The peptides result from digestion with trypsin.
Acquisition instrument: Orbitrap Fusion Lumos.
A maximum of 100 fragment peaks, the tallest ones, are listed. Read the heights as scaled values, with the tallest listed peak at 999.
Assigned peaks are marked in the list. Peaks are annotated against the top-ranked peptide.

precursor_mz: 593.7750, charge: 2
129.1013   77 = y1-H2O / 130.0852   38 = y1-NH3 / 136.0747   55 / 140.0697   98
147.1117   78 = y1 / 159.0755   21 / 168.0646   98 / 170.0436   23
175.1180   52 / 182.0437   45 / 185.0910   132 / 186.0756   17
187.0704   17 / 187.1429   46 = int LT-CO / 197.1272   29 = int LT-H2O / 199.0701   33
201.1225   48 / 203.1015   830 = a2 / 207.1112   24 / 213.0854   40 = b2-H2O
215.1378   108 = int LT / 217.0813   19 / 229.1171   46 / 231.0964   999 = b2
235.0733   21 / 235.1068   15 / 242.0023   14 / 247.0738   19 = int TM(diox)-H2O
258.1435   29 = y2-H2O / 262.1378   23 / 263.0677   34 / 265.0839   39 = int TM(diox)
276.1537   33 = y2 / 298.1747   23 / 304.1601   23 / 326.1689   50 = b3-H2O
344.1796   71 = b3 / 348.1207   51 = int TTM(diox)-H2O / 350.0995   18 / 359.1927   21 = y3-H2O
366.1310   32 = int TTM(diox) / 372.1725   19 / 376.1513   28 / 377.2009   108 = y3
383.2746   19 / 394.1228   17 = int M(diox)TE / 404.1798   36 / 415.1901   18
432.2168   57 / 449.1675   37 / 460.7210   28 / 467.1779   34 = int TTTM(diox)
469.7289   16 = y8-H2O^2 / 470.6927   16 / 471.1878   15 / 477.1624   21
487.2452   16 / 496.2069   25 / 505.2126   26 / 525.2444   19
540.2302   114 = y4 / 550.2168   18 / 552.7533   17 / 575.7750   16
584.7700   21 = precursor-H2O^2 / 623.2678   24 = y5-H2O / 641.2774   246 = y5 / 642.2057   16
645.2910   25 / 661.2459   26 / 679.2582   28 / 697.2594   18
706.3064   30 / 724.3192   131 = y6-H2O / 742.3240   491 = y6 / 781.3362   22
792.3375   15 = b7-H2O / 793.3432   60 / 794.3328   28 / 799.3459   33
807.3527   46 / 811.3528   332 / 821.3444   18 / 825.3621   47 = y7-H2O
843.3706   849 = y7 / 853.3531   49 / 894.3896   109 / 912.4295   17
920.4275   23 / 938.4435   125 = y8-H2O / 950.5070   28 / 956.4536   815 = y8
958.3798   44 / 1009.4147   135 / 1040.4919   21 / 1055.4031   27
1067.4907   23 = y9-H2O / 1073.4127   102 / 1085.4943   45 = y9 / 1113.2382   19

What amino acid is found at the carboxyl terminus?
K = lysine.

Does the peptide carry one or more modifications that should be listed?
Yes. On the peptide: dioxidation on M7.

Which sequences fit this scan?
TELTTTM(diox)TEK
Confidence: 90%

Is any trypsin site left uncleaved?
Zero missed sites.

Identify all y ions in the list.
y1, y2, y3, y4, y5, y6, y7, y8 and y9.